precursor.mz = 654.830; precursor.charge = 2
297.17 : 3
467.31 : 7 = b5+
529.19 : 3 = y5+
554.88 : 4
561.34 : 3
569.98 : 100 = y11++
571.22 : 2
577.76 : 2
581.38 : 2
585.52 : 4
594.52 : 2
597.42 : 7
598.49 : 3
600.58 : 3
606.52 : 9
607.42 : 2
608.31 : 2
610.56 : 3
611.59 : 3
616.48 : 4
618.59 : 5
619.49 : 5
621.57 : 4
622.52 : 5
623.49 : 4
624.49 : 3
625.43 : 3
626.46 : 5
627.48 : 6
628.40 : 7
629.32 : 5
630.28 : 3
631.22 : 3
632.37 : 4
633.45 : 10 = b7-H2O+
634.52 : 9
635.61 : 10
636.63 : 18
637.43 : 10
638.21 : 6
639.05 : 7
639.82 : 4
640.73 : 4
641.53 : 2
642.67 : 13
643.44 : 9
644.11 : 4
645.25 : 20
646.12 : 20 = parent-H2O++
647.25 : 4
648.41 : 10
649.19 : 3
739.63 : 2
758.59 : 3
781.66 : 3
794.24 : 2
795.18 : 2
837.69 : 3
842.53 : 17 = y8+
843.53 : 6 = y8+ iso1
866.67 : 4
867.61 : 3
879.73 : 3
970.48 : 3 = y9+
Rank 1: GIPAQPSEEGPAR
Estimated confidence: 0.90
Other possibilities: none close
Monoisotopic mass: 1307.6470 Da
Matched intensity: 37%
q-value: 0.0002
Taxon: Equus caballus
Observed mass: 1307.645 Da

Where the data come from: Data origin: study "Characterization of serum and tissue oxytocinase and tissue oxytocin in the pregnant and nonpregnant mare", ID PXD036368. Sample from Equus caballus. The peptides come from proteins digested with trypsin. Measurements were performed with Orbitrap Fusion as the instrument. Fragment m/z values are accurate only to about 0.5.